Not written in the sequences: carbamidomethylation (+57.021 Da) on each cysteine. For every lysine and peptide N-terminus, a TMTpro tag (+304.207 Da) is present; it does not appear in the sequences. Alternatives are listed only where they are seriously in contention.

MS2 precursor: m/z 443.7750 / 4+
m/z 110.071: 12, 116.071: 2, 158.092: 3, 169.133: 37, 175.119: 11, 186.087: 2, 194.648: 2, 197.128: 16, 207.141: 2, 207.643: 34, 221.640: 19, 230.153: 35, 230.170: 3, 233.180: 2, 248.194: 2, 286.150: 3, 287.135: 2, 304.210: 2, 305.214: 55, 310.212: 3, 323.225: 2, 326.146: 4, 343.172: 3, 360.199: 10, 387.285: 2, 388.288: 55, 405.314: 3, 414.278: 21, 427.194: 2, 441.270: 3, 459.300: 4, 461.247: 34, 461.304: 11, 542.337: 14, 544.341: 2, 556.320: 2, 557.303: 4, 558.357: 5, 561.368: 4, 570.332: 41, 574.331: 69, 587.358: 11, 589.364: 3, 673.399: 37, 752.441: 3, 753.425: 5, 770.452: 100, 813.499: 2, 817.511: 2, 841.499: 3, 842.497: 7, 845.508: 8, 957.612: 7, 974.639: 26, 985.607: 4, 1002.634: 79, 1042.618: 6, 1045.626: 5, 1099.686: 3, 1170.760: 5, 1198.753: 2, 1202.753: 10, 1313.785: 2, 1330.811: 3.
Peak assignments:
  175.12 y1
  360.20 y3
  461.25 y4
  574.33 y5
  673.40 y6
  770.45 y7
  1202.75 y8
  1330.81 y9
  221.64 b1^2
  570.33 b2
  1002.63 b3
  1099.69 b4
  1198.75 b5
  158.09 y1-NH3
  286.15 y2-NH3
  343.17 y3-NH3
  556.32 y5-H2O
  557.30 y5-NH3
  752.44 y7-H2O
  753.43 y7-NH3
  1313.79 y9-NH3
  985.61 b3-NH3
  414.28 a1
  542.34 a2
  974.64 a3
  1170.76 a5
  169.13 int. PV-CO
  186.09 int. GQ
  197.13 int. PV
  287.14 int. TGQ
  310.21 int. PVL
  561.37 int. QK
  110.07 imm(H)
  305.21 whole tag
Sequence: HQKPVLTGQR
Estimated confidence: near certain
Modifications: only the fixed ones; Elemental formula: C66[13C]14H136N20[15N]4O20; Monoisotopic mass: 1771.0714 Da; Precursor mass error: -0.3 ppm; Intensity explained: 74%; Protein's organism: Rattus norvegicus; Measured neutral mass: 1771.071 Da

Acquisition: This one is from Rattus norvegicus. Recorded for this sample: material: hippocampus; time: aged (70 weeks old at start); tmt mix: ethanol gavage and water gavage rats; fraction: 13. The proteins were cleaved with trypsin. Measured on Q Exactive HF.